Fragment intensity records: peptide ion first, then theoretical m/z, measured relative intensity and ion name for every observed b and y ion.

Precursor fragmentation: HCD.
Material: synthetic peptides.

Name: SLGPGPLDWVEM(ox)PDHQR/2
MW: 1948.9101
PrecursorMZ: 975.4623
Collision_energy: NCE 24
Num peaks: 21
175.119 3 y1
303.178 7 y2
412.219 2 b5
440.236 14 y3
622.356 4 b7
652.316 28 y5
737.383 20 b8
769.856 14 y12 2+
799.352 10 y6
846.894 71 y14 2+
875.404 100 y15 2+
923.462 3 b9
928.394 14 y7
931.946 2 y16 2+
1022.531 7 b10
1027.463 9 y8
1151.573 4 b11
1213.542 21 y9
1298.609 8 b12
1328.569 7 y10
1538.706 2 y12

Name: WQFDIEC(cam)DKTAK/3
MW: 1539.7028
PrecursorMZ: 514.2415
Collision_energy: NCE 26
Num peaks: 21
147.113 6 y1
218.150 3 y2
224.150 2 y4 2+
315.145 19 b2
319.198 4 y3
361.679 5 y6 2+
426.200 3 y7 2+
447.293 5 y4
462.214 1 b3
482.742 21 y8 2+
540.255 17 y9 2+
562.320 4 y5
577.241 3 b4
613.790 100 y10 2+
677.819 23 y11 2+
690.325 2 b5
697.806 2 b11 2+
722.350 14 y6
851.393 13 y7
964.477 4 y8
1079.504 3 y9

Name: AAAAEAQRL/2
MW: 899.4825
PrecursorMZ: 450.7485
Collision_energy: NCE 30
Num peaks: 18
132.102 8 y1
143.081 95 b2
214.119 60 b3
285.156 13 b4
288.203 12 y2
308.674 2 y5 2+
344.193 6 y6 2+
379.711 7 y7 2+
385.201 2 b8 2+
414.198 4 b5
415.230 3 y8 2+
416.262 19 y3
485.235 3 b6
487.299 67 y4
616.341 100 y5
687.378 96 y6
758.416 93 y7
829.453 7 y8

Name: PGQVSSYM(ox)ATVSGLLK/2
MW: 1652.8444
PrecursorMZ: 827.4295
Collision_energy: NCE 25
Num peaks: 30
147.113 12 y1
155.081 2 b2
260.197 15 y2
283.140 86 b3
373.281 2 y3
382.208 57 b4
430.302 9 y4
469.241 22 b5
517.334 28 y5
556.273 9 b6
616.403 10 y6
686.363 3 y13 2+
717.451 11 y7
719.336 7 b7
750.392 12 y14 2+
778.903 5 y15 2+
788.488 18 y8
866.371 6 b8
935.523 20 y9
937.408 7 b9
1038.456 5 b10
1098.586 27 y10
1137.525 11 b11
1185.618 40 y11
1272.650 100 y12
1281.578 6 b13
1371.719 35 y13
1394.662 9 b14
1507.746 7 b15
1556.799 11 y15

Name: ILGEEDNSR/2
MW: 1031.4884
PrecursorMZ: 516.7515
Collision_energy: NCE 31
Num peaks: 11
175.119 2 y1
227.175 12 b2
262.151 1 y2
284.197 2 b3
376.194 8 y3
460.209 4 y8 2+
491.221 6 y4
620.263 12 y5
749.306 6 y6
806.328 100 y7
919.412 22 y8